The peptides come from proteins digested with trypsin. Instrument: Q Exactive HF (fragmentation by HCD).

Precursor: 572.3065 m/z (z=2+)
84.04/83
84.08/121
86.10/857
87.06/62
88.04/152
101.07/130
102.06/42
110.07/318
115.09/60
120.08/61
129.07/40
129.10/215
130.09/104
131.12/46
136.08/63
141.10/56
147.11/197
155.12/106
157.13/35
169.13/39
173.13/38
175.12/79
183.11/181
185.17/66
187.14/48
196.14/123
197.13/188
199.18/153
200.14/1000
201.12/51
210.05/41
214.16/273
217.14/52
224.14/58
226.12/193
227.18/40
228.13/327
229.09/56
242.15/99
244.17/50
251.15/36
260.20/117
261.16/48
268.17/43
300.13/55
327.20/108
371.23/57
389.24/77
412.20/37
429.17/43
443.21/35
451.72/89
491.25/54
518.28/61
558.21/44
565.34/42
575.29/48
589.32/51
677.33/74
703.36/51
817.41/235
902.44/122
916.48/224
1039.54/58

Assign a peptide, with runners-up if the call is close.
#1 NLVNNAEELK	99%

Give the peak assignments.
| m/z | ion |
|---|---|
| 147.11 | y1 |
| 260.20 | y2 |
| 389.24 | y3 |
| 518.28 | y4 |
| 589.32 | y5 |
| 703.36 | y6 |
| 817.41 | y7 |
| 916.48 | y8 |
| 228.13 | b2 |
| 327.20 | b3 |
| 129.10 | y1-H2O |
| 130.09 | y1-NH3 |
| 371.23 | y3-H2O |
| 87.06 | a1 |
| 200.14 | a2 |
| 229.09 | int. NN |
| 429.17 | int. NNAE |
| 84.04 | E-H2O immonium |
| 84.08 | K-NH3 immonium |
| 86.10 | L/I immonium |
| 102.06 | E immonium |